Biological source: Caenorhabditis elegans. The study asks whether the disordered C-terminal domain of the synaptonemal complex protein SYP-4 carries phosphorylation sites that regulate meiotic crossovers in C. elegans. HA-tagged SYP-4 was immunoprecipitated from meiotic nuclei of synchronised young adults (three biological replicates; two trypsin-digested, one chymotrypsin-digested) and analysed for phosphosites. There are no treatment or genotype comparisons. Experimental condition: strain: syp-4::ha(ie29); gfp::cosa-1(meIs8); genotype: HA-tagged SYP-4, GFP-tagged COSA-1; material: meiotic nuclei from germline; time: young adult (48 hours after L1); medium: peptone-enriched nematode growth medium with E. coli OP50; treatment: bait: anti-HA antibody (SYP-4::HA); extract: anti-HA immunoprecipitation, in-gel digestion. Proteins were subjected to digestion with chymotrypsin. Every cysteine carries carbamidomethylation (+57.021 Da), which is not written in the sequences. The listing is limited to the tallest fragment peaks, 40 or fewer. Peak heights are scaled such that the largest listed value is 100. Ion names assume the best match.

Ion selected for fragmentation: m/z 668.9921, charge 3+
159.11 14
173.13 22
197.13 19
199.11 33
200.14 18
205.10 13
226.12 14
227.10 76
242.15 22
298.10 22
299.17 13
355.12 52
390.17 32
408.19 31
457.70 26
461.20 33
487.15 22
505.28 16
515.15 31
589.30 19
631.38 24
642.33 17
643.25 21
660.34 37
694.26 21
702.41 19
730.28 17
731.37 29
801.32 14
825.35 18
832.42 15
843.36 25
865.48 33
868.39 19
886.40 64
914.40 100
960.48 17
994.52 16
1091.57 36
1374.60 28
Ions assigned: y6 (631.38), y7 +A (702.41), y8 +Y (865.48), y9 +E (994.52), y10 +P (1091.57), b3 +CGH (355.12), b4 +C (515.15), b5 +K (643.25), b6 +S (730.28), b7 +L (843.36), b8 +A (914.40), b8²⁺ (457.70), b12 (1374.60), y2-H2O (242.15), b7-H2O (825.35), a4 (487.15), a8 (886.40), int. PE-CO (199.11), int. AK (200.14), int. PE (227.10), int. HC (298.10), int. PEY (390.17), int. APEY (461.20), int. PEYAK (589.30), int. PEYAKA (660.34)
Potential peptides:
1. CGHCKSLAPEYAKAATQL (confidence 0.99)
PTMs: only the fixed ones; Monoisotopic mass: 2003.9557 Da; Precursor mass error: -0.6 ppm; Source protein: Protein disulfide-isomerase 2 (pdi-2, Q17770); Measured neutral mass: 2003.954 Da; Stretches of unproven order: C1-H3, K13-L18